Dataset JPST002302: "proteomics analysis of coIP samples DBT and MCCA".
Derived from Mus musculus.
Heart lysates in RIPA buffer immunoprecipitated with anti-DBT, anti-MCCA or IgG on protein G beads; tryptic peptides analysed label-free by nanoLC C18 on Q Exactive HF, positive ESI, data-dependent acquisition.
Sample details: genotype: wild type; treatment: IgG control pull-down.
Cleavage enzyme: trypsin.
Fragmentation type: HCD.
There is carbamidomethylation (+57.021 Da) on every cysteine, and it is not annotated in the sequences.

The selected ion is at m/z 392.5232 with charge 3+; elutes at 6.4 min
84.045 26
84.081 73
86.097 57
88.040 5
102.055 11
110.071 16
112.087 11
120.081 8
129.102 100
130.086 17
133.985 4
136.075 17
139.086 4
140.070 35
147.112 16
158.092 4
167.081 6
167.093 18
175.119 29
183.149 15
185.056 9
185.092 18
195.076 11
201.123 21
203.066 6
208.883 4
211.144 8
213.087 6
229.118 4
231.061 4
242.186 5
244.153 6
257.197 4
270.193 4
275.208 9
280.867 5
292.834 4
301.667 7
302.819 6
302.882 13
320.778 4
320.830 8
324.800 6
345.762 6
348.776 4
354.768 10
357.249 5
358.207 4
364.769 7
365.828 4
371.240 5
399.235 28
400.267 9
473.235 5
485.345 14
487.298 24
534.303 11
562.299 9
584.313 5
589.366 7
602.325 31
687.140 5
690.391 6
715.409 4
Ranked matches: {"ETDDIDSPKR": 0.99}
PTMs: none; Theoretical neutral mass: 1174.5466 Da; Backbone bonds with an ion: 6 of 9; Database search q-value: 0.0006; Source protein: LIM and calponin homology domains-containing protein 1 (Limch1, Q3UH68); Residues: 163-172; Species: Mus musculus; Precursor neutral mass: 1174.548 Da
Peak annotations: 84.08 is imm(K-NH3), 86.10 is imm(L/I), 602.33 is y5, 175.12 is y1, 84.05 is imm(E-H2O), 487.30 is y4, 102.06 is a1, 112.09 is imm(R-NH3), 400.27 is y3, 301.67 is y5++, 213.09 is b2-H2O, 244.15 is y4++, 88.04 is imm(D), 473.24 is y8++, 584.31 is y5-H2O, 158.09 is y1-NH3, 715.41 is y6, 358.21 is y6++
Another precursor seems to contribute: RLEYKPIKK, 3+, precursor 392.25. Ions: 147.11 is y1, 270.19 is b2, 275.21 is y2, 399.24 is b3, 485.35 is y4, 562.30 is b4, 690.39 is b5